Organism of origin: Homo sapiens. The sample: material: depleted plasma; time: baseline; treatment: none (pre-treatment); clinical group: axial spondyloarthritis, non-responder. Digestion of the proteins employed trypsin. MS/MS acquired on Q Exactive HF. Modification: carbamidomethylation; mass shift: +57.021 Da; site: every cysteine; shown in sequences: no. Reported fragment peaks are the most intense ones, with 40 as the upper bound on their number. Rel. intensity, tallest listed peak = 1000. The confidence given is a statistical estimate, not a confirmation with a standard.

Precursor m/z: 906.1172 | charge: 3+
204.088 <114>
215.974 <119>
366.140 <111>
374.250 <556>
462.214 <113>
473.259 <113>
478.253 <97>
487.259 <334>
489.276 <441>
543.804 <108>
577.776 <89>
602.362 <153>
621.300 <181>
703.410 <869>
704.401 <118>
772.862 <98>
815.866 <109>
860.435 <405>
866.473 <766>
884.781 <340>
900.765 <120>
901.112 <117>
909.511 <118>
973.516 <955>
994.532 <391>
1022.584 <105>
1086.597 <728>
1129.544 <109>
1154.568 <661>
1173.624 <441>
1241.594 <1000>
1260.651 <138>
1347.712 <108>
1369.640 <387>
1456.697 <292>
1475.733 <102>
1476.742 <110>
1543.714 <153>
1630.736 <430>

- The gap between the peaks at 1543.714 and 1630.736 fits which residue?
  A difference of 87.022 is observed; it matches serine (S), residue mass 87.032.

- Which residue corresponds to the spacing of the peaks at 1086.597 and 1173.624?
  For a gap of 87.027, the match is serine (S), with residue mass 87.032.

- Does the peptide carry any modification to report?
  Reportable modification: yes; oxidation on M2.

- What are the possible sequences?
  GM(+15.99)TRPLSTLISSSQSCQYTLDAKR, 0.99

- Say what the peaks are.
  1241.59 (y10) | 973.52 (b9) | 703.41 (y6) | 866.47 (y7) | 1086.60 (b10) | 1154.57 (y9) | 374.25 (y3) | 1173.62 (b11) | 489.28 (y4) | 1630.74 (y14) | 860.44 (b8) | 994.53 (y8) | 1369.64 (y11) | 884.78 (p-CH4SO+++) | 487.26 (b9++) | 1456.70 (y12) | 621.30 (y10++) | 602.36 (y5) | 1543.71 (y13) | 1260.65 (b12) | 909.51 (b9-CH4SO) | 462.21 (b4) | 1476.74 (b14 M+1) | 815.87 (y14++) | 543.80 (b10++) | 1347.71 (b13) | 1475.73 (b14) | 478.25 (b9-H2O++) | 577.78 (y9++)